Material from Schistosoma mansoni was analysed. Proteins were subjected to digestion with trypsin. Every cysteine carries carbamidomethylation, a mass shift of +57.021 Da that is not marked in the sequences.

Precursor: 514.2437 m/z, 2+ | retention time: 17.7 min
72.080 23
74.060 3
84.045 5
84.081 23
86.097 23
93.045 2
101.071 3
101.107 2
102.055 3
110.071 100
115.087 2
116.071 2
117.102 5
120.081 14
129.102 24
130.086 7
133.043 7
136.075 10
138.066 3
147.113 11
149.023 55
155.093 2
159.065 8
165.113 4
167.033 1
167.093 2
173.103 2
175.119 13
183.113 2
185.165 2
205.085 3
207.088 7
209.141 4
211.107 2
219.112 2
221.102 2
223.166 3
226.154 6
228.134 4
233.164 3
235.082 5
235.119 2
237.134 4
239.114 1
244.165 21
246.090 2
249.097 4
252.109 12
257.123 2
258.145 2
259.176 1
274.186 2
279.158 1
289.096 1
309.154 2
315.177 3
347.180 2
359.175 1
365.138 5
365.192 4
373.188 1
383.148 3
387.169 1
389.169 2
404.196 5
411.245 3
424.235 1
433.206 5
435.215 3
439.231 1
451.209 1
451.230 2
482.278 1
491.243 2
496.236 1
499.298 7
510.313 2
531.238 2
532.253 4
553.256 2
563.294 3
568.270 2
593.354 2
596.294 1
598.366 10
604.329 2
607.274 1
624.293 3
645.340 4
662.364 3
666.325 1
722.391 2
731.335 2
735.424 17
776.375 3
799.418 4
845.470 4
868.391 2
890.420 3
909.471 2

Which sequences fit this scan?
HNMLGACPK
Est. probability: 99%

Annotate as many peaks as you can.
84.081 K-NH3 immonium | 86.097 L/I immonium | 101.107 K immonium | 110.071 H immonium | 129.102 y1-H2O | 130.086 y1-NH3 | 133.043 C(cam) immonium | 147.113 y1 | 226.154 y2-H2O | 235.082 b2-NH3 | 244.165 y2 | 252.109 b2 | 289.096 GAC internal | 359.175 NML internal | 365.138 b3-H2O | 373.188 MLGA internal | 383.148 b3 | 387.169 y3-NH3 | 404.196 y3 | 496.236 b4 | 532.253 y5 | 553.256 b5 | 596.294 a6 | 607.274 b6-NH3 | 624.293 b6 | 645.340 y6 | 776.375 y7 | 890.420 y8
Likely interfering peptide: VQHVQLM(+15.99)R, 2+, precursor 513.78. Ions: 175.119 y1 | 228.134 b2 | 365.192 b3 | 563.294 y4 | 662.364 y5 | 799.418 y6